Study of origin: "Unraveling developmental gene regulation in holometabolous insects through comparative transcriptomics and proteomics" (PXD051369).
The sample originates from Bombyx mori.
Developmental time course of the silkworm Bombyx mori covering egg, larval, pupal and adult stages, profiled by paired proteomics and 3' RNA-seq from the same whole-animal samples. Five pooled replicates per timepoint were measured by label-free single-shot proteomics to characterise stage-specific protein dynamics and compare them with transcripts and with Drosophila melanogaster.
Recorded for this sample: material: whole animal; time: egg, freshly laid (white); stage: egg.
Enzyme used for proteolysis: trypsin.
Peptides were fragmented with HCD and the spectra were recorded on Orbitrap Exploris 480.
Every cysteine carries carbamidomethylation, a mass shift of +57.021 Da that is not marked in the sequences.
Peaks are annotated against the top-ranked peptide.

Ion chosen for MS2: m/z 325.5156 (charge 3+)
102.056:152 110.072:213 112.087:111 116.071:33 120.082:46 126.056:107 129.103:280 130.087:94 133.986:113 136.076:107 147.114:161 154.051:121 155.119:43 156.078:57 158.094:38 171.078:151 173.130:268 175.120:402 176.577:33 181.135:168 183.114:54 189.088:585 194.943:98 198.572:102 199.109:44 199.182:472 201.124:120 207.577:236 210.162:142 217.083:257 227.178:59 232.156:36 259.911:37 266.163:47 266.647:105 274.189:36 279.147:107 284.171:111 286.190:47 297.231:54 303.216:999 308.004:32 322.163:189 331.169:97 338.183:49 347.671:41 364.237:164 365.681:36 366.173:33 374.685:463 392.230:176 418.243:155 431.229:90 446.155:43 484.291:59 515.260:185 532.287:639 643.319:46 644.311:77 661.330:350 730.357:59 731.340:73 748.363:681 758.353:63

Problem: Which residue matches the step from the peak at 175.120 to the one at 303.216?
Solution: Observed difference: 128.096. Matching residue: lysine (K). Residue mass: 128.095.

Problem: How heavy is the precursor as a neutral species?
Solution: Neutral mass: 973.525 Da; formula: (m/z − 1.00728) × 3.

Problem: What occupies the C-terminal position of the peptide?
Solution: R, arginine.

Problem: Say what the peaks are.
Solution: 175.120 is y1+ +R, 303.216 is y2+ +K, 418.243 is y3+ +D, 532.287 is y4+ +N, 266.647 is y4++, 661.330 is y5+ +E, 331.169 is y5++, 748.363 is y6+ +S, 374.685 is y6++, 431.229 is y7++ +L, 227.178 is b2+ +LL, 158.094 is y1-NH3+, 286.190 is y2-NH3+, 515.260 is y4-NH3+, 643.319 is y5-H2O+, 322.163 is y5-H2O++, 730.357 is y6-H2O+, 731.340 is y6-NH3+, 365.681 is y6-H2O++, 366.173 is y6-NH3++, 199.182 is a2+, 173.130 is LS-CO internal, 183.114 is LS-H2O internal, 189.088 is SE-CO internal, 201.124 is LS internal, 217.083 is SE internal, 446.155 is SEND internal, 102.056 is E immonium, 112.087 is R-NH3 immonium

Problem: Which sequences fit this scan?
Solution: LLSENDKR
Reliability: confident

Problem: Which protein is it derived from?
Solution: EGF-like domain-containing protein (A0A8R2QUI5), residues 259 to 266 (shared; other genes: 4).